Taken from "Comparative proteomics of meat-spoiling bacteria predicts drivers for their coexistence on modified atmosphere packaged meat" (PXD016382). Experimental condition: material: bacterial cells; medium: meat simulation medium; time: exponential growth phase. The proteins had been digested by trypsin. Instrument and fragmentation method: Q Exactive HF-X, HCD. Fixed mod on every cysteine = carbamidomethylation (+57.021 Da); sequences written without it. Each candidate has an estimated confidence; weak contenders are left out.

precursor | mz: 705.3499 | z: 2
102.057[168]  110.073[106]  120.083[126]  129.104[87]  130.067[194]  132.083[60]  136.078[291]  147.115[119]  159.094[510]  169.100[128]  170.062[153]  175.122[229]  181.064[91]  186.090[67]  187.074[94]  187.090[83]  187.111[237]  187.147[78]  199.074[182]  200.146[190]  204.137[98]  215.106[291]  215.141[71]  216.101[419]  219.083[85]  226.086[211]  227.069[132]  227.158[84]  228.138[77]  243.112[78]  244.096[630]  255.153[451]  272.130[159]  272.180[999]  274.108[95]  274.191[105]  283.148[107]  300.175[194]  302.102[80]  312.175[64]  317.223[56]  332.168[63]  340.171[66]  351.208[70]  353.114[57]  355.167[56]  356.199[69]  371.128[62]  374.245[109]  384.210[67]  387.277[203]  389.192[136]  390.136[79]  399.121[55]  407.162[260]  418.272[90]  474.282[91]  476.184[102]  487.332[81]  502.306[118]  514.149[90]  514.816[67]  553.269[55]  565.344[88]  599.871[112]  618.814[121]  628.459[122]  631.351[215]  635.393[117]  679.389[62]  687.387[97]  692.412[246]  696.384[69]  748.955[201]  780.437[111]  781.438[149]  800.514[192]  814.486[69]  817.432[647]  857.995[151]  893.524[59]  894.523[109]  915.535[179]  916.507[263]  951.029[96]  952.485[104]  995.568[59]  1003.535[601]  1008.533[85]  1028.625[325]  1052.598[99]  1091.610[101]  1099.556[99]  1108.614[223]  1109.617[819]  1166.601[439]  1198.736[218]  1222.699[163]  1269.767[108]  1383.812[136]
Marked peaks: 175.122 [y1+], 274.191 [y2+], 387.277 [y3+], 502.306 [y4+], 631.351 [y5+], 817.432 [y6+], 916.507 [y7+], 1003.535 [y8+], 1166.601 [y9+], 244.096 [b2+], 407.162 [b3+], 226.086 [b2-H2O+], 227.069 [b2-NH3+], 390.136 [b3-NH3+], 476.184 [b4-H2O+], 216.101 [a2+], 102.057 [imm. E], 136.078 [imm. Y], 159.094 [imm. W]
Proposed peptides: {"NEYSVWEDLVR": "very high, 99%"}
Mods: none
Monoisotopic mass: 1408.6623 Da
Precursor error: +16.3 ppm
Matched intensity: 34%
Cleavages seen: 9 of 10
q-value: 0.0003
Precursor neutral mass: 1408.685 Da
Probable second peptide in the scan: VDGESMINAGILDGDKLIVR, 3+, precursor 705.72. Ions: 215.106 [b2+], 272.130 [b3+], 628.459 [y5+], 800.514 [y7+], 915.535 [y8+], 1028.625 [y9+], 1198.736 [y11+], 1269.767 [y12+], 1383.812 [y13+]